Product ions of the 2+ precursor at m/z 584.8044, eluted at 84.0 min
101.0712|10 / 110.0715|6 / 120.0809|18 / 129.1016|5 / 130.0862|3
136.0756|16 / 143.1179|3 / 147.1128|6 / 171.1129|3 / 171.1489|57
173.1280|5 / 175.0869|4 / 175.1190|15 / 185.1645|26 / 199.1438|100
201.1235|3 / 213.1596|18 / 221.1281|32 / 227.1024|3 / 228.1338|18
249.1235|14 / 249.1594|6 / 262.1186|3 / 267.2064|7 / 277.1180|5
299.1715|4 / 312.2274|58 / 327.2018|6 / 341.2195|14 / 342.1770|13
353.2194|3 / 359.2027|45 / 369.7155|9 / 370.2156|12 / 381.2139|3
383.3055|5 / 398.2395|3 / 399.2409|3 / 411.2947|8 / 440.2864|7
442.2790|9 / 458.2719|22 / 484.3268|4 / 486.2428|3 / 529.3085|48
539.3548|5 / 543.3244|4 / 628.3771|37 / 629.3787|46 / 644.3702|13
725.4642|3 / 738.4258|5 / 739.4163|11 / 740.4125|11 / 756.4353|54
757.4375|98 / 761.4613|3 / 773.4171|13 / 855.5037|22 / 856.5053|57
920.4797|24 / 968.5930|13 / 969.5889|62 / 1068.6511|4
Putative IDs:
#1 TFFETTPIGR [strong, 90%]
Elemental formula: C54H81N13O16 | Calculated monoisotopic mass: 1167.5924 Da | Error: +1.6 ppm | Explained intensity: 12% | Bond coverage: 6 of 9 | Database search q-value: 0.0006 | Protein: ATP-binding cassette glutathione S-conjugate transporter (YCF1, A0A1D8PR42) | Protein positions: 1077-1086 | Protein's organism: Candida albicans | Measured neutral mass: 1167.594 Da | Peptide ends: one end was not made by the enzyme | Order not shown by the fragments: T1-F2, P7-G9
Labelled peaks: 175.12: y1, 442.28: y4, 543.32: y5, 644.37: y6, 773.42: y7, 920.48: y8, 249.12: b2, 221.13: a2, 120.08: immonium F

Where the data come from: Peptides were produced with trypsin as the protease. The data were collected using HCD fragmentation.